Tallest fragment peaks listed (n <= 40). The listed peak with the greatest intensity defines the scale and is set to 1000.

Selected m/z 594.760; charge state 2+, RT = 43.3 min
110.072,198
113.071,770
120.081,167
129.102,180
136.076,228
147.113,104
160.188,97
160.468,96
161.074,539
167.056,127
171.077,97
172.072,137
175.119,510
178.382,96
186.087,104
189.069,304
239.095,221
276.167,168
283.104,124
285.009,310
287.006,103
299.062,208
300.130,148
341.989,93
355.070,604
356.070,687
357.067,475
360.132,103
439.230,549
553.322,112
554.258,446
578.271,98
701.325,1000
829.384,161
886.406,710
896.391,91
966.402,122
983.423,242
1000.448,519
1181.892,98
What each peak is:
  175.119 y1
  276.167 y2
  439.230 y3
  554.258 y4
  701.325 y5
  829.384 y6
  886.406 y7
  1000.448 y8
  189.069 b2
  360.132 b4
  983.423 y8-NH3
  161.074 a2
  172.072 NG internal
  186.087 GQ internal
  300.130 NGQ internal
  120.081 immonium F
  136.076 immonium Y
Potential peptides: {"GMNGQFDYTR": 0.99}
Mods: none; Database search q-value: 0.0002; Residues whose order the peaks leave open: G1-M2

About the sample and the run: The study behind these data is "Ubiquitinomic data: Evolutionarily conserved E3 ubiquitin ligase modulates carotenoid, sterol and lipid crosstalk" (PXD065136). The biological material was derived from Phaffia rhodozyma. Sample details: strain: CBS 6938; genotype: wild type; material: cells; time: 12 h culture; extract: K-ε-GG ubiquitin remnant peptide enrichment. Protease: trypsin. These are HCD spectra acquired on Q Exactive HF-X.